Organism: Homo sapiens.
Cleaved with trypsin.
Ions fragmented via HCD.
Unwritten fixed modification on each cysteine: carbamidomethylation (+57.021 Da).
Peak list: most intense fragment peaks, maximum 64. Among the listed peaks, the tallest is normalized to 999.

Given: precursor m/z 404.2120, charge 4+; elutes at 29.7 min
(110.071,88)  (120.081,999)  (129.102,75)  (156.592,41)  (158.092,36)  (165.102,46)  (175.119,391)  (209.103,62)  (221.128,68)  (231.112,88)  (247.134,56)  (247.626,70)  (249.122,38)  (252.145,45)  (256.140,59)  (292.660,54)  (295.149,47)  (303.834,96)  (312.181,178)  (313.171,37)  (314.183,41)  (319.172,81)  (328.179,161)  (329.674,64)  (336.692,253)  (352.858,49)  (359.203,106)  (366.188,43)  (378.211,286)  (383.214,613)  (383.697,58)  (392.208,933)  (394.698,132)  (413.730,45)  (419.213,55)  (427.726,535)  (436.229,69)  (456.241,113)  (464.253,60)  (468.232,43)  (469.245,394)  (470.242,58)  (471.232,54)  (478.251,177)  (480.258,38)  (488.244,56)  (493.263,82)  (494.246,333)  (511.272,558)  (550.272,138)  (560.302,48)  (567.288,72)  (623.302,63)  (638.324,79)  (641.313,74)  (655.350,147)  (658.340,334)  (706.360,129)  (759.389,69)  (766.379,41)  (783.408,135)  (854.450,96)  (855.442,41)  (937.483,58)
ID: [+42.0106]-GRLESAQATFQAHR
Reliability: 0.90
Modifications: acetylation on the N-terminus
Formula: C68H108N24O22
Calculated mass: 1612.8070 Da
Precursor mass error: +7.4 ppm
Explained intensity: 50%
Bonds covered: 8 of 13
Protein: Arfaptin-2 (ARFIP2, P53365)
Residues: 256-269
Species: Homo sapiens
Neutral mass: 1612.819 Da
Residues the ladder does not order: G1-R2, E4-A8
Explained peaks:
(110.071,88)[imm. H]  (120.081,999)[imm. F]  (129.102,75)[unknown]  (156.592,41)[y2 2+]  (158.092,36)[y1-NH3]  (165.102,46)[unknown]  (175.119,391)[y1]  (209.103,62)[internal AH]  (221.128,68)[internal TF-CO]  (231.112,88)[internal TF-H2O]  (247.134,56)[unknown]  (247.626,70)[y4-NH3 2+]  (249.122,38)[internal TF]  (252.145,45)[unknown]  (256.140,59)[b2]  (292.660,54)[unknown]  (295.149,47)[y2-NH3]  (303.834,96)[unknown]  (312.181,178)[y2]  (313.171,37)[unknown]  (314.183,41)[unknown]  (319.172,81)[unknown]  (328.179,161)[unknown]  (329.674,64)[y5 2+]  (336.692,253)[unknown]  (352.858,49)[unknown]  (359.203,106)[unknown]  (366.188,43)[y3-NH3]  (378.211,286)[unknown]  (383.214,613)[y3]  (383.697,58)[b7-H2O 2+]  (392.208,933)[unknown]  (394.698,132)[unknown]  (413.730,45)[unknown]  (419.213,55)[b8-H2O 2+]  (427.726,535)[unknown]  (436.229,69)[unknown]  (456.241,113)[unknown]  (464.253,60)[unknown]  (468.232,43)[unknown]  (469.245,394)[unknown]  (470.242,58)[unknown]  (471.232,54)[y8-NH3 2+]  (478.251,177)[unknown]  (480.258,38)[b4-H2O]  (488.244,56)[unknown]  (493.263,82)[y4-H2O]  (494.246,333)[y4-NH3]  (511.272,558)[y4]  (550.272,138)[unknown]  (560.302,48)[unknown]  (567.288,72)[b5-H2O]  (623.302,63)[y11 2+]  (638.324,79)[b6-H2O]  (641.313,74)[y5-NH3]  (655.350,147)[unknown]  (658.340,334)[y5]  (706.360,129)[unknown]  (759.389,69)[y6]  (766.379,41)[b7-H2O]  (783.408,135)[unknown]  (854.450,96)[unknown]  (855.442,41)[unknown]  (937.483,58)[unknown]